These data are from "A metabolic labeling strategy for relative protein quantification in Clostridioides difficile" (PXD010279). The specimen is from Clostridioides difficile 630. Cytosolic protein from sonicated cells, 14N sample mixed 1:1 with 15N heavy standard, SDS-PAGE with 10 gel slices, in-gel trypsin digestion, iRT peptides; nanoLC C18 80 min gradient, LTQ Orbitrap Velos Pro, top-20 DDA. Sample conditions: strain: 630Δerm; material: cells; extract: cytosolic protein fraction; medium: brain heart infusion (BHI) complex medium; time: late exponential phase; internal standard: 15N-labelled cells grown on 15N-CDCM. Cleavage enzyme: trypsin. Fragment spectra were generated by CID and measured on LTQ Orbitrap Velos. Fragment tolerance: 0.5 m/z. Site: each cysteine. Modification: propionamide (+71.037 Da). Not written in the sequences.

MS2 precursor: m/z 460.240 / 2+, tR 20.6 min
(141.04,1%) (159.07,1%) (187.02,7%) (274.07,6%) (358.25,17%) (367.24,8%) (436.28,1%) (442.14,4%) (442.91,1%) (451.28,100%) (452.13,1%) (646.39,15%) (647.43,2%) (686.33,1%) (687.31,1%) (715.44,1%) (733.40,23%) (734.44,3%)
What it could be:
#1 GESPLTTSK: 0.99
Modifications: none
Formula: C38H66N10O16
Bonds covered: 3 of 8
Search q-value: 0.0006
Species: Clostridioides difficile
Residues the ladder does not order: G1-E2, P4-T7, S8-K9
Peak annotations:
y6	646.39
y7	733.40
y7++	367.24
b2	187.02
b3	274.07
b7	686.33
y7-H2O	715.44
y7-H2O++	358.25
a2	159.07
precursor-H2O++	451.28
y6 iso1	647.43
y7 iso1	734.44